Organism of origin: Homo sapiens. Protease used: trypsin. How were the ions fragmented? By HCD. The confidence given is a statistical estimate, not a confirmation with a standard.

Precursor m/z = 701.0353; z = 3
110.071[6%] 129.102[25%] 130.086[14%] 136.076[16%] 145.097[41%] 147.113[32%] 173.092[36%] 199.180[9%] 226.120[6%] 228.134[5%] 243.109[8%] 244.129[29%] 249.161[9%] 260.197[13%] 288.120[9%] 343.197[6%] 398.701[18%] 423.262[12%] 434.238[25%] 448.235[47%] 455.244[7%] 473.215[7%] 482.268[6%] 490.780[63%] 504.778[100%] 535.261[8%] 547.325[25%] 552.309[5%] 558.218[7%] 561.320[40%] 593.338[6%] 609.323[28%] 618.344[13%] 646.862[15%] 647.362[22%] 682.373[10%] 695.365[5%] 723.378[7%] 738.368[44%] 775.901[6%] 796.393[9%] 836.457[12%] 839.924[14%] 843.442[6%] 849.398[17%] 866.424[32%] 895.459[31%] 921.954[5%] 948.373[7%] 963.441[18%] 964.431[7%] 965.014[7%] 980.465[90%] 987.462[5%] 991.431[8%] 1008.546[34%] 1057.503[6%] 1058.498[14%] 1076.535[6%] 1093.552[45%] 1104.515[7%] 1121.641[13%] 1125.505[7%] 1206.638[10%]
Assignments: 504.78 (b9++), 980.47 (y8), 448.24 (b8++), 1093.55 (y9), 738.37 (y6), 145.10 (a2), 561.32 (b10++), 173.09 (b2), 1008.55 (b9), 866.42 (y7), 147.11 (y1), 895.46 (b8), 244.13 (int DK), 609.32 (y5), 129.10 (y1-H2O), 398.70 (b7++), 963.44 (y8-NH3), 849.40 (y7-NH3), 136.08 (imm(Y)), 839.92 (b15++), 130.09 (y1-NH3), 260.20 (y2), 618.34 (b11++), 1121.64 (b10), 423.26 (y3), 1206.64 (y10), 682.37 (b12++), 796.39 (b7), 288.12 (b3), 243.11 (int NQ), 535.26 (b5-H2O), 965.01 (y16++), 1076.54 (y9-NH3), 843.44 (y14++), 343.20 (int KDV), 110.07 (imm(H)), 228.13 (int IN), 552.31 (y4), 695.37 (precursor-NH3+++)
Suggested sequence: TADKHKDVIINQEGEYIK
Match probability: 99%
Modifications: none
Molecular formula: C92H149N25O31
Precursor mass error: -0.5 ppm
Bond coverage: 14 of 17
From protein: Echinoderm microtubule-associated protein-like 4 (EML4, Q9HC35)
Residues: 211-228
Organism: Homo sapiens
Stretches of unproven order: T1-A2, H5-D7